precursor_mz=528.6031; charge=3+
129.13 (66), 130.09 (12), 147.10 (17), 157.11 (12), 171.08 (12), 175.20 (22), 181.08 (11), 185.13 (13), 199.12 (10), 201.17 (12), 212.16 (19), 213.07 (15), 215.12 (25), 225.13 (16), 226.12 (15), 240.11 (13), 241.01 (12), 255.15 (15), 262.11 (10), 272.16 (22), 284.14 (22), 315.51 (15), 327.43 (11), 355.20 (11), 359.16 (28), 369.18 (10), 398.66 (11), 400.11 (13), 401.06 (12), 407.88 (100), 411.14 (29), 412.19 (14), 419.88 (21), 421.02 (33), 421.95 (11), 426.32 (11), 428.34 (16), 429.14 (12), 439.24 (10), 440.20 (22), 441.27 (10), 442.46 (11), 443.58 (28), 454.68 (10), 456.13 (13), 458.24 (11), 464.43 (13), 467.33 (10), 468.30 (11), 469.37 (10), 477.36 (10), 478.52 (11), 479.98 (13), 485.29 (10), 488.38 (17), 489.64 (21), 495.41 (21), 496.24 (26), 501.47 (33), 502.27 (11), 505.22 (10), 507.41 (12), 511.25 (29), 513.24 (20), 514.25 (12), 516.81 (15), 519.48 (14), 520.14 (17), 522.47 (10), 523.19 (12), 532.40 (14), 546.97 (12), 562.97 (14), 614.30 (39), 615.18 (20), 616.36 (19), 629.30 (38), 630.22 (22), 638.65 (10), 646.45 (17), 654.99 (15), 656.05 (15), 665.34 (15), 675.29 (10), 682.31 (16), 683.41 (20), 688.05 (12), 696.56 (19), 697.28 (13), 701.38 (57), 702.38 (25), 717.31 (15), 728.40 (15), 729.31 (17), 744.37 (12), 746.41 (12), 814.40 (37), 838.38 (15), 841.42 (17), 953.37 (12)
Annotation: 175.20 -> y1 +R, 272.16 -> y2 +P, 400.11 -> y3 +Q, 513.24 -> y4 +L, 614.30 -> y5 +T, 701.38 -> y6 +S, 838.38 -> y7 +H, 419.88 -> y7(2+), 654.99 -> y11(2+), 746.41 -> b6, 442.46 -> b7(2+) +H, 728.40 -> y12(2+) or b6-H2O, 615.18 -> y5 iso1, 702.38 -> y6 iso1
Match: KM[Oxidation]NLQDHSTLQPR
Estimated confidence: firm, 99%
Mods: oxidation on M2
Elemental formula: C65H110N22O22S
Precursor mass error: -0.7 ppm
Explained intensity: 17%
Protein: Pleckstrin homology-like domain family B member 2 (Phldb2, Q8K1N2)
Position in protein: 209-221
Taxon: Mus musculus
Neutral mass: 1582.787 Da
Order taken from the database: K1-M2, N3-D6

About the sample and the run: Derived from Mus musculus. Experimental condition: material: endothelial cells. Note that the instrument was Orbitrap Fusion Lumos. MS2 resolution: low (0.5 m/z tolerance).